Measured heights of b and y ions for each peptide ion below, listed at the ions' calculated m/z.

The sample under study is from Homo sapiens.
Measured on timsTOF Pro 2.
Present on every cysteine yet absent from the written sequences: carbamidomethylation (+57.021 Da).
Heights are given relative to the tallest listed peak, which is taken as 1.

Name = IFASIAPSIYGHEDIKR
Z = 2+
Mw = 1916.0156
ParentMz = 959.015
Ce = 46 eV
│ mass │ I │ label │
│ 416.298 │ 0.717 │ y(3)+ │
│ 531.325 │ 0.708 │ y(4)+ │
│ 603.350 │ 1.000 │ b(6)+ │
│ 1017.511 │ 0.310 │ y(8)+ │
│ 1063.582 │ 0.438 │ b(10)+ │
│ 1314.680 │ 0.142 │ y(11)+ │
│ 1498.801 │ 0.283 │ y(13)+ │
END

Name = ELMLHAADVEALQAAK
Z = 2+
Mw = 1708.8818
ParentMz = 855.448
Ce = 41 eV
│ mass │ I │ label │
│ 243.134 │ 1.000 │ b(2)+ │
│ 289.187 │ 0.944 │ y(3)+ │
│ 374.174 │ 0.418 │ b(3)+ │
│ 601.367 │ 0.423 │ y(6)+ │
│ 624.317 │ 0.296 │ b(5)+ │
│ 695.354 │ 0.967 │ b(6)+ │
│ 730.409 │ 0.099 │ y(7)+ │
│ 766.392 │ 0.455 │ b(7)+ │
│ 829.478 │ 0.427 │ y(8)+ │
│ 881.419 │ 0.441 │ b(8)+ │
│ 944.505 │ 0.601 │ y(9)+ │
│ 1015.542 │ 0.549 │ y(10)+ │
│ 1086.579 │ 0.530 │ y(11)+ │
│ 1109.530 │ 0.544 │ b(10)+ │
│ 1180.567 │ 0.756 │ b(11)+ │
│ 1223.638 │ 0.225 │ y(12)+ │
│ 1293.651 │ 0.366 │ b(12)+ │
END

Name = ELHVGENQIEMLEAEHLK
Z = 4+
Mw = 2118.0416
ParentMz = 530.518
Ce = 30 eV
│ mass │ I │ label │
│ 243.134 │ 0.376 │ b(2)+ │
│ 260.197 │ 0.383 │ y(2)+ │
│ 380.193 │ 0.636 │ b(3)+ │
│ 397.256 │ 0.114 │ y(3)+ │
│ 420.235 │ 0.383 │ y(7)++ │
│ 454.217 │ 0.560 │ b(8)++ │
│ 479.261 │ 0.437 │ b(4)+ │
│ 485.755 │ 0.646 │ y(8)++ │
│ 526.298 │ 0.374 │ y(4)+ │
│ 536.283 │ 0.506 │ b(5)+ │
│ 550.276 │ 0.662 │ y(9)++ │
│ 597.336 │ 0.674 │ y(5)+ │
│ 665.325 │ 0.389 │ b(6)+ │
│ 726.378 │ 1.000 │ y(6)+ │
│ 779.368 │ 0.557 │ b(7)+ │
│ 797.383 │ 0.234 │ b(14)++ │
│ 820.901 │ 0.304 │ y(14)++ │
│ 839.462 │ 0.389 │ y(7)+ │
│ 907.427 │ 0.583 │ b(8)+ │
│ 970.503 │ 0.351 │ y(8)+ │
│ 1020.511 │ 0.342 │ b(9)+ │
│ 1099.545 │ 0.475 │ y(9)+ │
END

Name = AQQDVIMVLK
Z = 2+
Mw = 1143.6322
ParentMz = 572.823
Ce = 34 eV
│ mass │ I │ label │
│ 260.197 │ 0.604 │ y(2)+ │
│ 359.265 │ 0.564 │ y(3)+ │
│ 443.188 │ 0.564 │ b(4)+ │
│ 490.306 │ 0.338 │ y(4)+ │
│ 542.257 │ 0.497 │ b(5)+ │
│ 603.390 │ 1.000 │ y(5)+ │
│ 655.341 │ 0.607 │ b(6)+ │
│ 702.458 │ 0.177 │ y(6)+ │
│ 817.485 │ 0.595 │ y(7)+ │
│ 945.544 │ 0.851 │ y(8)+ │
END

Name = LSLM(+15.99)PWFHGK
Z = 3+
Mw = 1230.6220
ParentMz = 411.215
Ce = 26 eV
│ mass │ I │ label │
│ 341.193 │ 0.679 │ y(3)+ │
│ 459.718 │ 0.821 │ y(7)++ │
│ 461.243 │ 0.685 │ b(4)+ │
│ 488.262 │ 1.000 │ y(4)+ │
│ 516.260 │ 0.641 │ y(8)++ │
│ 559.776 │ 0.788 │ y(9)++ │
│ 674.341 │ 0.571 │ y(5)+ │
│ 771.394 │ 0.766 │ y(6)+ │
END